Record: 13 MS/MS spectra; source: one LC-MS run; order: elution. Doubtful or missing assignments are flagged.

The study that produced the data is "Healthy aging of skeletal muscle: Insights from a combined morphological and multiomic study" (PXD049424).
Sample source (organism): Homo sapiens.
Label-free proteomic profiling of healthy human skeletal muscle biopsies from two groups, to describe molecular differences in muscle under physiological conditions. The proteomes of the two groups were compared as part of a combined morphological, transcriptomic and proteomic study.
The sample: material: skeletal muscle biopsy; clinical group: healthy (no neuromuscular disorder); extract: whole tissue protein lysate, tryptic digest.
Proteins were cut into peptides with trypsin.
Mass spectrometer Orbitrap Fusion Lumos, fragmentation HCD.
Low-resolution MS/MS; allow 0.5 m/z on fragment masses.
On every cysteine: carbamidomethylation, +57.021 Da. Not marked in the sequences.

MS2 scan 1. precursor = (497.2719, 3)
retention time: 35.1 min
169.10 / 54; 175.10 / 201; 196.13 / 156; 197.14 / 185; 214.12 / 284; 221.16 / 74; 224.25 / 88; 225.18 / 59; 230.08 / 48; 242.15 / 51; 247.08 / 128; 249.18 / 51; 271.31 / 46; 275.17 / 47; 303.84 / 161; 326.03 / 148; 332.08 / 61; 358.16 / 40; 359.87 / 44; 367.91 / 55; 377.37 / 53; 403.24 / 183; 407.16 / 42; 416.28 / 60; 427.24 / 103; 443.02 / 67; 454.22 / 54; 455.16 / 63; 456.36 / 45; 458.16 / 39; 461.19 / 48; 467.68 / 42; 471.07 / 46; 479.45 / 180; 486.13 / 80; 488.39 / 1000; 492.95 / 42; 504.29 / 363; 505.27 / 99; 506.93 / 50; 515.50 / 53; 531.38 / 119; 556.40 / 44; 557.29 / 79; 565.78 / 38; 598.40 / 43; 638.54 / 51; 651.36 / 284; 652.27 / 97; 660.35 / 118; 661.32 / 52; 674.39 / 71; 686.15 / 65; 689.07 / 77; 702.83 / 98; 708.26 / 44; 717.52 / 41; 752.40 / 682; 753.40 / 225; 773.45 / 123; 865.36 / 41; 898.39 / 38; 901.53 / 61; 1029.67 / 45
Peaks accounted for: 175.10 (y1); 416.28 (y3); 531.38 (y4); 660.35 (y5); 773.45 (y6); 901.53 (y7); 1029.67 (y8); 515.50 (y8 2+); 638.54 (y10 2+); 689.07 (y11 2+); 461.19 (b4); 717.52 (b6); 197.14 (b2-H2O); 661.32 (y5 isotope)
Proposed sequence: LTYT(-h2o)QQLEDLKR
Certainty: 0.70
Lower-ranked matches: LT(-h2o)YTQQLEDLKR (prob. 0.20)
Too few site-determining ions to place the modification firmly.

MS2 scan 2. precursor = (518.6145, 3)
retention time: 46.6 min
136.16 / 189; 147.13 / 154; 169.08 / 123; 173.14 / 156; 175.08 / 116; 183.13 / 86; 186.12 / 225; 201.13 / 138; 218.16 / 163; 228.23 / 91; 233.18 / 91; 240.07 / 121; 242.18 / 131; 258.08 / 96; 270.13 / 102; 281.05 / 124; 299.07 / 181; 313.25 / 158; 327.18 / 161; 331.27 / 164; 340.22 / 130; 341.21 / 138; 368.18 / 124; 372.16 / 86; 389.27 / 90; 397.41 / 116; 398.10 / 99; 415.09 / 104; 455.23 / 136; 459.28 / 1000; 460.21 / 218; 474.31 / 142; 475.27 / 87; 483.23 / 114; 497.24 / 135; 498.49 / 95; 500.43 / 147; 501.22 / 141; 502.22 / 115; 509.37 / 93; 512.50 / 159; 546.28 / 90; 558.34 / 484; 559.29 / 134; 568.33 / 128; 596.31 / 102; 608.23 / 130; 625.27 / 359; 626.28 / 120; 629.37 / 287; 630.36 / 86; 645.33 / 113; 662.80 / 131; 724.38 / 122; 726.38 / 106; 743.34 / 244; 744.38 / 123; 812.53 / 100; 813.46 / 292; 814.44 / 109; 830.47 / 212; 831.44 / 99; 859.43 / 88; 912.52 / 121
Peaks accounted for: 147.13 (y1); 218.16 (y2); 331.27 (y3); 459.28 (y5); 558.34 (y6); 629.37 (y7); 743.34 (y8); 372.16 (y8 2+); 830.47 (y9); 186.12 (b2); 497.24 (b5); 625.27 (b6); 724.38 (b7); 201.13 (y2-NH3); 169.08 (b2-NH3); 270.13 (b3-NH3); 368.18 (b4-H2O); 608.23 (b6-NH3); 313.25 (y3-H2O or b6 2+); 460.21 (y5 isotope); 559.29 (y6 isotope); 626.28 (b6 isotope); 630.36 (y7 isotope); 744.38 (y8 isotope); 831.44 (y9 isotope)
Proposed sequence: GQTVE(-h2o)QVSNAVGALAK
Certainty: 0.75
Lower-ranked matches: GQT(-h2o)VEQVSNAVGALAK (prob. 0.10); another sequence or form (prob. 0.15)
Too few site-determining ions to place the modification firmly.

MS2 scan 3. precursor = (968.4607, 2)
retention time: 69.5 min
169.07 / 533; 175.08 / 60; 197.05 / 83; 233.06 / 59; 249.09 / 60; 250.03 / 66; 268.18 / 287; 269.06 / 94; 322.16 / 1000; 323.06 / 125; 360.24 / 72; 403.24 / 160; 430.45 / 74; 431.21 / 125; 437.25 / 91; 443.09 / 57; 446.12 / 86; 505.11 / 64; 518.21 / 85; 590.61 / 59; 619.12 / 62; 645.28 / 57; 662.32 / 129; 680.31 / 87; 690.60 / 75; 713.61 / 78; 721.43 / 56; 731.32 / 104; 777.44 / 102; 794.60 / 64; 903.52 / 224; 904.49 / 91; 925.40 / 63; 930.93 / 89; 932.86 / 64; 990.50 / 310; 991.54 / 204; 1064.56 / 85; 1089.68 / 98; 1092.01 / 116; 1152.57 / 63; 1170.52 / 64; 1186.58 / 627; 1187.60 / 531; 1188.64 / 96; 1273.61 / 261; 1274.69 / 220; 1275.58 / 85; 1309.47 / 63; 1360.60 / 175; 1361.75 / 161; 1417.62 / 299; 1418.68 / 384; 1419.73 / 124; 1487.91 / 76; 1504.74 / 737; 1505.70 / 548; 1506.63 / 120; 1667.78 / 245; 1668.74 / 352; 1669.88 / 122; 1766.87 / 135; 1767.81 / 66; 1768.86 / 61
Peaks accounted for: 175.08 (y1); 322.16 (y2); 437.25 (y3); 903.52 (y7); 990.50 (y8); 1089.68 (y9); 1186.58 (y10); 1273.61 (y11); 1360.60 (y12); 1417.62 (y13); 1504.74 (y14); 1667.78 (y15); 1766.87 (y16); 169.07 (b2); 268.18 (b3); 431.21 (b4); 518.21 (b5); 662.32 (b7); 250.03 (b3-H2O); 645.28 (b7-NH3); 731.32 (b8-H2O); 403.24 (a4); 721.43 (a8); 904.49 (y7 isotope); 991.54 (y8 isotope); 1187.60 (y10 isotope); 1274.69 (y11 isotope); 1361.75 (y12 isotope); 1505.70 (y14 isotope); 1767.81 (y16 isotope)
Proposed sequence: APVYSGSSPVSGYFVDFR picked at isotope +1
Certainty: 0.45
Lower-ranked matches: another sequence or form (prob. 0.55)

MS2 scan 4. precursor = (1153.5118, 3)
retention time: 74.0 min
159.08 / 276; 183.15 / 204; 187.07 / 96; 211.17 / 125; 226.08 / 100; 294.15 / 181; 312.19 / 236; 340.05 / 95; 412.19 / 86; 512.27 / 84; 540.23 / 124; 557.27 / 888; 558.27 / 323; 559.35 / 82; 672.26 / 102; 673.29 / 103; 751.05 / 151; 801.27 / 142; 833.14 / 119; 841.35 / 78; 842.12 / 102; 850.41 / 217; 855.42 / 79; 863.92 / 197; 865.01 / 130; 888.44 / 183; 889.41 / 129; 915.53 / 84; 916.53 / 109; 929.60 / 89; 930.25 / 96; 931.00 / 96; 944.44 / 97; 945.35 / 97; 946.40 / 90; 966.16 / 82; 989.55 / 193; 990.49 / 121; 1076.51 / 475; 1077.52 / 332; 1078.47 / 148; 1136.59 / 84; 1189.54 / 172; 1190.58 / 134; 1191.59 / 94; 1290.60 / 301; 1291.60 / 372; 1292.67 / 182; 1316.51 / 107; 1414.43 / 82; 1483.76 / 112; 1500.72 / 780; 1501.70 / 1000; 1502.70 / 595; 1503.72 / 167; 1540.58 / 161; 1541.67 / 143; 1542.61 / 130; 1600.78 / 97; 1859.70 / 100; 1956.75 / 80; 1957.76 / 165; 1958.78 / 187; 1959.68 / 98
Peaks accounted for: no ion series assigned
Proposed sequence: unidentified

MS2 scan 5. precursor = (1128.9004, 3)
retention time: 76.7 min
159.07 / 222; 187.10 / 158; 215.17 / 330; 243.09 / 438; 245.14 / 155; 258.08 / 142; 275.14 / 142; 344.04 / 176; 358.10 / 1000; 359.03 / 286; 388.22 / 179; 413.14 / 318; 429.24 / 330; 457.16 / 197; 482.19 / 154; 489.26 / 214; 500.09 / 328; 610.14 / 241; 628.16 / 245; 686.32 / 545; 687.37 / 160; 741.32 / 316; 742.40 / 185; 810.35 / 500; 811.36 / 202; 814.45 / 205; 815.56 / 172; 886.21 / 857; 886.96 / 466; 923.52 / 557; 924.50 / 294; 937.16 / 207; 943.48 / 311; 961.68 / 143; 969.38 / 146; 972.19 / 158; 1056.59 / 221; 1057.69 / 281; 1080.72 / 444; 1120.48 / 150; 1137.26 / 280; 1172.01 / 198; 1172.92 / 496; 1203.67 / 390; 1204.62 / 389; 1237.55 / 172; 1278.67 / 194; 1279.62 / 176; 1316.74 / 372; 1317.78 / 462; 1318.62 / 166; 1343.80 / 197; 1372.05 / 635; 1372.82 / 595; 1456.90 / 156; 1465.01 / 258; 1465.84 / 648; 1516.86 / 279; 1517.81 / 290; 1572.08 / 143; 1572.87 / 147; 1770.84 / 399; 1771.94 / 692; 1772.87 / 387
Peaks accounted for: no ion series assigned
Proposed sequence: no reliable match

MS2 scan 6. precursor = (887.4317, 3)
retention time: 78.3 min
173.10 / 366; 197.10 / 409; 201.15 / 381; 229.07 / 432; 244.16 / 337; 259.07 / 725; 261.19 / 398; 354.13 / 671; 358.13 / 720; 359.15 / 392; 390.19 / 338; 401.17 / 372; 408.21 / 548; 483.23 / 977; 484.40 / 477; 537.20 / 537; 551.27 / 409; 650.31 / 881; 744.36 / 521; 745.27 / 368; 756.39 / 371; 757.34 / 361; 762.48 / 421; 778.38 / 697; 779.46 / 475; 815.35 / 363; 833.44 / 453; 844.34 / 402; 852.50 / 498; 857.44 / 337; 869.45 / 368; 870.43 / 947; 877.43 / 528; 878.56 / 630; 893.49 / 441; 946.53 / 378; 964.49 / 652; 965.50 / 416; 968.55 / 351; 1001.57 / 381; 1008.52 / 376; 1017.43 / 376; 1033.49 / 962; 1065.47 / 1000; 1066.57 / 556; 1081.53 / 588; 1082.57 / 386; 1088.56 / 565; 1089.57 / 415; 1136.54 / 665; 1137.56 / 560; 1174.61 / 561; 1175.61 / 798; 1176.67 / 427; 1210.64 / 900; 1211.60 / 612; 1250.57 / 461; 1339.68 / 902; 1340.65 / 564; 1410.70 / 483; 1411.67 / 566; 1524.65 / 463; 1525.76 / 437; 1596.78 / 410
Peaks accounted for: 261.19 (y2); 408.21 (y3); 537.20 (y4); 650.31 (y5); 778.38 (y6); 877.43 (y7); 964.49 (y8); 1065.47 (y9); 1136.54 (y10); 1250.57 (y12); 1033.49 (y19 2+); 354.13 (b3); 483.23 (b4); 968.55 (b8); 1081.53 (b9); 1210.64 (b10); 1339.68 (b11); 1410.70 (b12); 1524.65 (b14); 390.19 (y3-H2O); 965.50 (y8 isotope); 1066.57 (y9 isotope); 1082.57 (b9 isotope); 1137.56 (y10 isotope); 1211.60 (b10 isotope); 1340.65 (b11 isotope); 1525.76 (b14 isotope)
Proposed sequence: ELE(-h2o)EISERLEEAGGATSVQIEM(ox)NK
Certainty: 0.30
Lower-ranked matches: E(-h2o)LEEISERLEEAGGATSVQIEM(ox)NK (prob. 0.30); ELEE(-h2o)ISERLEEAGGATSVQIEM(ox)NK (prob. 0.25)
Too few site-determining ions to place the modification firmly.

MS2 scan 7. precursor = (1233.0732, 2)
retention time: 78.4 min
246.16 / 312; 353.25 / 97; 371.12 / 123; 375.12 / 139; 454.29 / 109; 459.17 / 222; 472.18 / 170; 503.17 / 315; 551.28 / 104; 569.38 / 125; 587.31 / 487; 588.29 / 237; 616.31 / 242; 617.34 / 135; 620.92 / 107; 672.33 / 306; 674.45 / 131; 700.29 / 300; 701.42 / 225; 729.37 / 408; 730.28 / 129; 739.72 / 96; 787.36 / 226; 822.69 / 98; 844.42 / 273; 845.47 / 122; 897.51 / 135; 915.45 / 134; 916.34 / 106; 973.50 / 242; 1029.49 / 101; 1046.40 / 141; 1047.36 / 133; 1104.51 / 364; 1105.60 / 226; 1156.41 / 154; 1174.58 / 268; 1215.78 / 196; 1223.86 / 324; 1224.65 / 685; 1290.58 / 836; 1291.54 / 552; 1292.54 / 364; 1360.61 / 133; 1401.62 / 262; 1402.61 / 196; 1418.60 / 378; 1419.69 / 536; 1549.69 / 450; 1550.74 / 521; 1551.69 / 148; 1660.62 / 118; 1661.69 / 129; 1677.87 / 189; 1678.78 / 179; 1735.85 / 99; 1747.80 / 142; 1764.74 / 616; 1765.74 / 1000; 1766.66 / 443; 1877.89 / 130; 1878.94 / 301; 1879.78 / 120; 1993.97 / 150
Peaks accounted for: 246.16 (y2); 375.12 (y3); 503.17 (y4); 616.31 (y5); 729.37 (y6); 844.42 (y7); 973.50 (y8); 1104.51 (y9); 1290.58 (y11); 1418.60 (y12); 1549.69 (y13); 1677.87 (y14); 1764.74 (y15); 1877.89 (y16); 371.12 (b3); 472.18 (b4); 587.31 (b5); 700.29 (b6); 787.36 (b7); 915.45 (b8); 1046.40 (b9); 1174.58 (b10); 1360.61 (b12); 1735.85 (b15); 1401.62 (y12-NH3); 1660.62 (y14-NH3); 1747.80 (y15-NH3); 353.25 (b3-H2O); 454.29 (b4-H2O); 569.38 (b5-H2O); 897.51 (b8-H2O); 1029.49 (b9-NH3); 672.33 (a6); 1223.86 (precursor-H2O 2+); 588.29 (b5 isotope); 730.28 (y6 isotope); 845.47 (y7 isotope); 1105.60 (y9 isotope); 1291.54 (y11 isotope); 1402.61 (y12-NH3 isotope); 1550.74 (y13 isotope); 1661.69 (y14-NH3 isotope); 1678.78 (y14 isotope)
Proposed sequence: KLETDISQMQGEMEDILQEAR picked at isotope +1
Certainty: 0.70
Lower-ranked matches: KLETDISQMQGEMEDILQ(deam)EAR (prob. 0.10); KLETDISQMQ(deam)GEMEDILQEAR (prob. 0.05); another sequence or form (prob. 0.15)

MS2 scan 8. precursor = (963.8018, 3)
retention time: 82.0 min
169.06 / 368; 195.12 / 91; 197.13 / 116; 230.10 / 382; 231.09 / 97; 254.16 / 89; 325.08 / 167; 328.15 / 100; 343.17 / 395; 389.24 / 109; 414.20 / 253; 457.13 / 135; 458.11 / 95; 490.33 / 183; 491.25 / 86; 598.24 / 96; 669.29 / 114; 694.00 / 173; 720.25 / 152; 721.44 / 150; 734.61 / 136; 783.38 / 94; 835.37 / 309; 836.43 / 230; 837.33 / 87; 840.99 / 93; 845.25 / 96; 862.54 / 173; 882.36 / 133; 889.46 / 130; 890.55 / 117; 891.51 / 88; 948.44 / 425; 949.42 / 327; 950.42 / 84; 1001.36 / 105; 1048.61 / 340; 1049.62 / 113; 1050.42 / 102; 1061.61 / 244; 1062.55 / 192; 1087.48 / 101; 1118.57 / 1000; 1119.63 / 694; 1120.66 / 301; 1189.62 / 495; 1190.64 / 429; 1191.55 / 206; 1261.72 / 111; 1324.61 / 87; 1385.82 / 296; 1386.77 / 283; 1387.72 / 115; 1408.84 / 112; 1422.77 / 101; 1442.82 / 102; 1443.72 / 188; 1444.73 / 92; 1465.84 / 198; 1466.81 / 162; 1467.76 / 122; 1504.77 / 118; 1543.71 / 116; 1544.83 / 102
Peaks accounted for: 389.24 (y3); 195.12 (y3 2+); 490.33 (y4); 720.25 (y6); 835.37 (y7); 948.44 (y8); 1061.61 (y9); 1118.57 (y10); 1189.62 (y11); 1385.82 (y13); 1442.82 (y14); 1543.71 (y15); 230.10 (b2); 343.17 (b3); 414.20 (b4); 889.46 (b8); 1087.48 (b10); 325.08 (b3-H2O); 669.29 (b6-H2O); 949.42 (y8 isotope); 1062.55 (y9 isotope); 1119.63 (y10 isotope); 1190.64 (y11 isotope); 1386.77 (y13 isotope); 1544.83 (y15 isotope)
Proposed sequence: TQLASWSDPTEETGPVAGILDTETLEK picked at isotope +1
Certainty: 0.25
Lower-ranked matches: another sequence or form (prob. 0.75)

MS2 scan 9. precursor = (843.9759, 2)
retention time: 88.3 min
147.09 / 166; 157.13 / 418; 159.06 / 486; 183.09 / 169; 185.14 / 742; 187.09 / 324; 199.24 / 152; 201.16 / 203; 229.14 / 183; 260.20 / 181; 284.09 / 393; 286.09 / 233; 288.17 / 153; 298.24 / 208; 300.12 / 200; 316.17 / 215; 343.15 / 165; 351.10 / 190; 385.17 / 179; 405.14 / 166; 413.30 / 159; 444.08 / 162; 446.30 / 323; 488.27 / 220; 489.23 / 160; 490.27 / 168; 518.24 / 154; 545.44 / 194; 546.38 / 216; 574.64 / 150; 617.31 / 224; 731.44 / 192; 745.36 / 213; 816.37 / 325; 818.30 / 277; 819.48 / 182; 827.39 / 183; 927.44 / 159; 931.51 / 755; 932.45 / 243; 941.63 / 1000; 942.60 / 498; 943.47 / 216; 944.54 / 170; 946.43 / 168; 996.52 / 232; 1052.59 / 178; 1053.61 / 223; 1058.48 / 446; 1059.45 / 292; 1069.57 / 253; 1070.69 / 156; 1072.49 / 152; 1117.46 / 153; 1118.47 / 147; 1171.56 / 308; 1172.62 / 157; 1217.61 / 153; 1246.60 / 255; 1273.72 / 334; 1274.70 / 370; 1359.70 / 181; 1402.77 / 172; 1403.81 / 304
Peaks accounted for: 147.09 (y1); 260.20 (y2); 446.30 (y3); 545.44 (y4); 731.44 (y6); 941.63 (y8); 1217.61 (y10); 1274.70 (y11); 1403.81 (y12); 185.14 (b2); 284.09 (b3); 413.30 (b4); 617.31 (b6); 1052.59 (y9-H2O); 1053.61 (y9-NH3); 157.13 (a2); 385.17 (a4); 159.06 (immonium W); 942.60 (y8 isotope)
Proposed sequence: AIVEGFQ(deam)PISVVWLK
Certainty: 0.50
Lower-ranked matches: another sequence or form (prob. 0.50)

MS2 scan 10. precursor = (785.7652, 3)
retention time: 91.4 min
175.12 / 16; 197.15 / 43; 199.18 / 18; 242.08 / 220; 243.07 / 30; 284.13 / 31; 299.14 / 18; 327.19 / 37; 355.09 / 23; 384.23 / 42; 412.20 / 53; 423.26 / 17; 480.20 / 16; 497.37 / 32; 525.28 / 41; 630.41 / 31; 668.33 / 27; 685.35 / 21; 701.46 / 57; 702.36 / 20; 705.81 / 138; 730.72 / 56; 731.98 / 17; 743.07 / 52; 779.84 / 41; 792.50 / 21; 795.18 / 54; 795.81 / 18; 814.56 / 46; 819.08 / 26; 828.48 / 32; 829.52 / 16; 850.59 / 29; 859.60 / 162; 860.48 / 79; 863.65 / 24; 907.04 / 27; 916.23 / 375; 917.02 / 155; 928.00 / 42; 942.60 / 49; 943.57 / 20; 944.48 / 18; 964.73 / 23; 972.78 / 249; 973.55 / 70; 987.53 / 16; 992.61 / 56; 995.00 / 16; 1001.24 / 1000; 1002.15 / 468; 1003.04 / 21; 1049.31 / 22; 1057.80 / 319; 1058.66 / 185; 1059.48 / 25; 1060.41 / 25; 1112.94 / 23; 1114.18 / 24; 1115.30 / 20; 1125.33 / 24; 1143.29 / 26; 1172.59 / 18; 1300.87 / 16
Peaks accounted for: 175.12 (y1); 630.41 (y5); 701.46 (y6); 814.56 (y7); 942.60 (y8); 972.78 (y16 2+); 1001.24 (y17 2+); 1057.80 (y18 2+); 705.81 (y18 3+); 1114.18 (y19 2+); 242.08 (b3); 355.09 (b4); 412.20 (b5); 863.65 (b16 2+); 327.19 (a4); 702.36 (y6 isotope); 943.57 (y8 isotope)
Proposed sequence: AGLLGTLEEM(ox)RD(-h2o)EKLAQLITR
Certainty: 0.10
Lower-ranked matches: AGLLGT(-h2o)LEEM(ox)RDEKLAQLITR (prob. 0.05); AGLLGTLEE(-h2o)M(ox)RDEKLAQLITR (prob. 0.05); AGLLGTLEEM(ox)RDE(-h2o)KLAQLITR (prob. 0.05); another sequence or form (prob. 0.75)
Too few site-determining ions to place the modification firmly.

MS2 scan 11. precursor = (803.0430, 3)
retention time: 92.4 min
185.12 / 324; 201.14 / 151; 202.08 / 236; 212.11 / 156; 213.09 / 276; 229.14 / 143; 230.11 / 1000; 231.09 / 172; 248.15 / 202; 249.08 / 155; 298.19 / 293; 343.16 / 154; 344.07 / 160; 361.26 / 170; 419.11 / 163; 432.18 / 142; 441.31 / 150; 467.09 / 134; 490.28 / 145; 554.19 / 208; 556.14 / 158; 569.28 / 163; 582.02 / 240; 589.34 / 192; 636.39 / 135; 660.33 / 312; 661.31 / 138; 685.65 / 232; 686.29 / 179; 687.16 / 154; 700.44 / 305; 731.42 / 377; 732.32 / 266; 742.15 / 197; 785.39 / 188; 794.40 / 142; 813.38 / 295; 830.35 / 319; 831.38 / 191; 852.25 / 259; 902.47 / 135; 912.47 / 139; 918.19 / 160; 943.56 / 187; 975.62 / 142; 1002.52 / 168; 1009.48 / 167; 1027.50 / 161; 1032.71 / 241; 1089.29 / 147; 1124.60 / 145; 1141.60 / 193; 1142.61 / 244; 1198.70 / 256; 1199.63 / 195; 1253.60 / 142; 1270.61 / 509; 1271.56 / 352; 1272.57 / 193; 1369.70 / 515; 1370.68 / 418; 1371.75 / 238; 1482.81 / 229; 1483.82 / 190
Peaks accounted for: 248.15 (y2); 361.26 (y3); 432.18 (y4); 700.44 (y6); 813.38 (y7); 912.47 (y8); 1027.50 (y9); 1142.61 (y10); 636.39 (y11 2+); 918.19 (y16 2+); 975.62 (y17 2+); 230.11 (b2); 343.16 (b3); 1124.60 (y10-H2O); 1253.60 (y11-H2O); 212.11 (b2-H2O); 213.09 (b2-NH3); 556.14 (b5-NH3); 202.08 (a2); 686.29 (b6-H2O or y12 2+); 1009.48 (y9-H2O or a9)
Proposed sequence: DNLDDMGYIVEN(deam)DVIMHALTK
Certainty: 0.95

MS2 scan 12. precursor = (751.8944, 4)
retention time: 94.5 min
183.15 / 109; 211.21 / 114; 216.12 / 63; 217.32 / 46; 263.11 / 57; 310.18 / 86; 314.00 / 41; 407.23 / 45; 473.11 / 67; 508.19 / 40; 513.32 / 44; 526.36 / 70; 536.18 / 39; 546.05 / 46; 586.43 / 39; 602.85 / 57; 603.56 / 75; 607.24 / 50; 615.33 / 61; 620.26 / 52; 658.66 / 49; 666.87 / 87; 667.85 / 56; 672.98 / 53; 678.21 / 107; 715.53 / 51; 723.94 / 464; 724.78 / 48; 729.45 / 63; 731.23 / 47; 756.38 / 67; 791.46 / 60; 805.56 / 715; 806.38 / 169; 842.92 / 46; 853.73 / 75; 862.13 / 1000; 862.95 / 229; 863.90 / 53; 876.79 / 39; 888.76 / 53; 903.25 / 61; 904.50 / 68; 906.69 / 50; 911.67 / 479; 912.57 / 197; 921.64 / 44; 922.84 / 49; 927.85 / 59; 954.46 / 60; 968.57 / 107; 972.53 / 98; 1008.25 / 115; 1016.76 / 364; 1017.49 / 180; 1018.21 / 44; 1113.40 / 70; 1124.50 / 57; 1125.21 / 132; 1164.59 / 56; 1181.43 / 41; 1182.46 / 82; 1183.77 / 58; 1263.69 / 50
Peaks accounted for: 620.26 (y5); 666.87 (y11 2+); 805.56 (y13 2+); 862.13 (y14 2+); 911.67 (y15 2+); 968.57 (y16 2+); 1016.76 (y17 2+); 1125.21 (y19 2+); 263.11 (b2); 756.38 (b7); 972.53 (b9); 1182.46 (b11); 1008.25 (y17-H2O 2+); 954.46 (b9-H2O); 1164.59 (b11-H2O); 1263.69 (b12-H2O)
Proposed sequence: FDLGPLLSEPLVLYN(deam)QNLSNRPSFNR
Certainty: 0.45
Lower-ranked matches: FDLGPLLSEPLVLYNQ(deam)NLSNRPSFNR (prob. 0.10); FDLGPLLSEPLVLYNQNLSNRPSFNR picked at isotope +1 (prob. 0.10); FDLGPLLSEPLVLYNQN(deam)LSNRPSFNR (prob. 0.05); another sequence or form (prob. 0.30)

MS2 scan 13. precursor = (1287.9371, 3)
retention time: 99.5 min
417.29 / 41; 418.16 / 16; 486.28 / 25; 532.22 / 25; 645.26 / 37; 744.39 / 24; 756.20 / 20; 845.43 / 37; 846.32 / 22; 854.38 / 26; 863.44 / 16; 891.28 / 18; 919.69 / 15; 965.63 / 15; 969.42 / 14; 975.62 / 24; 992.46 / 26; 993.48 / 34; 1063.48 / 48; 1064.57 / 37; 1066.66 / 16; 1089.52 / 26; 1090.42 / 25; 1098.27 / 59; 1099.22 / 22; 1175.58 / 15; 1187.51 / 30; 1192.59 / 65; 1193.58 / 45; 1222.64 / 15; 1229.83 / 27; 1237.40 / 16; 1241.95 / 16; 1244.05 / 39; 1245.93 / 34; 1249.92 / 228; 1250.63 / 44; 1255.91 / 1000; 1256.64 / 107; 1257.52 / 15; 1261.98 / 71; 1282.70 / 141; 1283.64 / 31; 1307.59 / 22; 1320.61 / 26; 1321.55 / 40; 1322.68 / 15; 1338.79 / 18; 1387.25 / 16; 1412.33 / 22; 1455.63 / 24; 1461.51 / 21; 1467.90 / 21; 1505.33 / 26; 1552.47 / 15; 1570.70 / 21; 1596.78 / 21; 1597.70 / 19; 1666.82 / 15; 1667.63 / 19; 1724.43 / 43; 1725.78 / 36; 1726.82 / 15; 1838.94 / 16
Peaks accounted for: 417.29 (y3); 532.22 (y4); 645.26 (y5); 744.39 (y6); 845.43 (y7); 992.46 (y8); 1063.48 (y9); 1192.59 (y10); 1320.61 (y11); 1467.90 (y12); 1596.78 (y13); 1098.27 (y18 2+); 1461.51 (y24 2+); 486.28 (b4); 854.38 (b8); 1187.51 (b11); 1256.64 (b12-H2O); 1307.59 (b13-H3PO4); 418.16 (y3 isotope); 846.32 (y7 isotope); 1064.57 (y9 isotope); 1193.58 (y10 isotope); 1257.52 (b12-H2O isotope); 1597.70 (y13 isotope)
Proposed sequence: RTVEGGS(ph)SSVFSMFDQTQIQEFKEAFTVIDQNR
Certainty: 0.35
Lower-ranked matches: RTVEGGSS(ph)SVFSMFDQTQIQEFKEAFTVIDQNR (prob. 0.35); RTVEGGSSS(ph)VFSMFDQTQIQEFKEAFTVIDQNR (prob. 0.15)
Too few site-determining ions to place the modification firmly.